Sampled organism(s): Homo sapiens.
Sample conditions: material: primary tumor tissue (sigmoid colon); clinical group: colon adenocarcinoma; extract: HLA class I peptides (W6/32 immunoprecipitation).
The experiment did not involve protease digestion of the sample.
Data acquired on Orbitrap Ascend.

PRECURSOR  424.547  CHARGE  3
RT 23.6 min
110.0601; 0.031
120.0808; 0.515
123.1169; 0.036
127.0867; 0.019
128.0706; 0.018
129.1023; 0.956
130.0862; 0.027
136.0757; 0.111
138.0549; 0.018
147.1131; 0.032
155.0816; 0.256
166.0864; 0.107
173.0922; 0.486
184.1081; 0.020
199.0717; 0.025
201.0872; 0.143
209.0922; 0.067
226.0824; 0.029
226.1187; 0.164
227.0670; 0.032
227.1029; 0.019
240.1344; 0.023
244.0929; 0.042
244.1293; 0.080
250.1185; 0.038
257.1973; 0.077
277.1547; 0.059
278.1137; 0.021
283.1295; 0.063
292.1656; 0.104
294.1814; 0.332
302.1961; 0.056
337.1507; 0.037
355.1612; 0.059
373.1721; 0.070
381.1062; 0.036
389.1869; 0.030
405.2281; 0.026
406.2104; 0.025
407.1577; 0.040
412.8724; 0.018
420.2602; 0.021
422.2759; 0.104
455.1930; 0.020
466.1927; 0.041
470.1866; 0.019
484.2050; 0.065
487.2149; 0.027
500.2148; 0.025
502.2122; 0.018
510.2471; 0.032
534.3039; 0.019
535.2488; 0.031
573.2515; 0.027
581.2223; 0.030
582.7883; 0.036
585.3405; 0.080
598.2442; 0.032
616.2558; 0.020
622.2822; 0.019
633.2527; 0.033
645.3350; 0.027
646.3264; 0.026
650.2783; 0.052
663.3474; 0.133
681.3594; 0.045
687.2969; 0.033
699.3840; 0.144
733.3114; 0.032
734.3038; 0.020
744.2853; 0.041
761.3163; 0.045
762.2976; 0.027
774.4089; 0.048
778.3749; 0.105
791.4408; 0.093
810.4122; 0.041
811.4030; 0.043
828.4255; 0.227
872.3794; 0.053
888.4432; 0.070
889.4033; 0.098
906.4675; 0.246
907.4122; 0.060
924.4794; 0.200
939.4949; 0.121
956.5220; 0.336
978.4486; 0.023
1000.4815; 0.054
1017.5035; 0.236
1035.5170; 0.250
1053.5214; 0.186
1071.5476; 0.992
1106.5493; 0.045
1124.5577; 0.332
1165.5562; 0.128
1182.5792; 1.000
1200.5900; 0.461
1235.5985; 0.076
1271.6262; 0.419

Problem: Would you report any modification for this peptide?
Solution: No modification to report.

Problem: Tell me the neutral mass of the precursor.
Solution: It comes to 1270.619 Da, via (m/z − 1.00728) × 3.

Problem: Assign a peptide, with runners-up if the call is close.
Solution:
#1 AEDKENYKKF (prob. 99%)

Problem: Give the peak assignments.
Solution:
166.0864: y1 +F
294.1814: y2 +K
422.2759: y3 +K
585.3405: y4 +Y
699.3840: y5 +N
828.4255: y6 +E
956.5220: y7 +K
1071.5476: y8 +D
1200.5900: y9 +E
201.0872: b2 +AE
573.2515: b5 +DKE
687.2969: b6 +N
978.4486: b8 +YK
1106.5493: b9 +K
277.1547: y2-NH3
810.4122: y6-H2O
811.4030: y6-NH3
939.4949: y7-NH3
1182.5792: y9-H2O
173.0922: a2
1271.6262: p
226.0824: internal-EN-H2O
244.0929: internal-EN
244.1293: internal-DK
250.1185: internal-NY-CO
257.1973: internal-KK
278.1137: internal-NY
292.1656: internal-YK
355.1612: internal-EDK-H2O
373.1721: internal-EDK
406.2104: internal-NYK
407.1577: internal-ENY
420.2602: internal-YKK
487.2149: internal-DKEN
502.2122: internal-EDKE
534.3039: internal-NYKK
535.2488: internal-KENY
120.0808: F immonium
136.0757: Y immonium

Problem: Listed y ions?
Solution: y1, y2, y3, y4, y5, y6, y7, y8 and y9.